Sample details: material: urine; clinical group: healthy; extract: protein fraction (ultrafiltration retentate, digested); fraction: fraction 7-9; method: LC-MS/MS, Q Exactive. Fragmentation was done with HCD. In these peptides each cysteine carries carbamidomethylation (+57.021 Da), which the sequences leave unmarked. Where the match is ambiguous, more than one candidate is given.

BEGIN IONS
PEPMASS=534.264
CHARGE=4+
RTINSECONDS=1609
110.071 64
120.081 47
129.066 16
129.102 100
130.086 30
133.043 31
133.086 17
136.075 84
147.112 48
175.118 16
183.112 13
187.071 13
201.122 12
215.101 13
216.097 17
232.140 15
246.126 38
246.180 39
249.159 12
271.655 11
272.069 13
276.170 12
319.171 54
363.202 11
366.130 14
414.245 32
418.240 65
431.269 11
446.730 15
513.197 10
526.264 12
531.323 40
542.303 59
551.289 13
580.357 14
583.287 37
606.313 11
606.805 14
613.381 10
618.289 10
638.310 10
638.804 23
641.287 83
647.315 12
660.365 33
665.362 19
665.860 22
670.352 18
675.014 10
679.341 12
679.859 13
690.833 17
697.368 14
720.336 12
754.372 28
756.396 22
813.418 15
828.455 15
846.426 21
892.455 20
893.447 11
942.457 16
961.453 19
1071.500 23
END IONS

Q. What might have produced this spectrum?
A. KFSYDLSQCINQM(+15.99)KEVK 0.99

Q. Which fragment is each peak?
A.
120.081 → immonium F
129.102 → y1-H2O
130.086 → y1-NH3
133.043 → immonium C(cam)
136.075 → immonium Y
147.112 → y1
246.180 → y2
276.170 → b2
363.202 → b3
366.130 → int(SYD)
446.730 → y7^2
513.197 → int(FSYD)
526.264 → b4
551.289 → y9-CH4SO^2
583.287 → y9^2
638.310 → y10-H2O^2
638.804 → y10-NH3^2
641.287 → b5
647.315 → y10^2
690.833 → y11^2
754.372 → b6
828.455 → y7-CH4SO
892.455 → y7

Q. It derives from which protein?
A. Golgi membrane protein 1 (GOLM1, Q8NBJ4), residues 151 to 167.

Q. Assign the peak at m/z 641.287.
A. m/z 641.287, ion b5, the first 5 residues (KFSYD), charge 1+.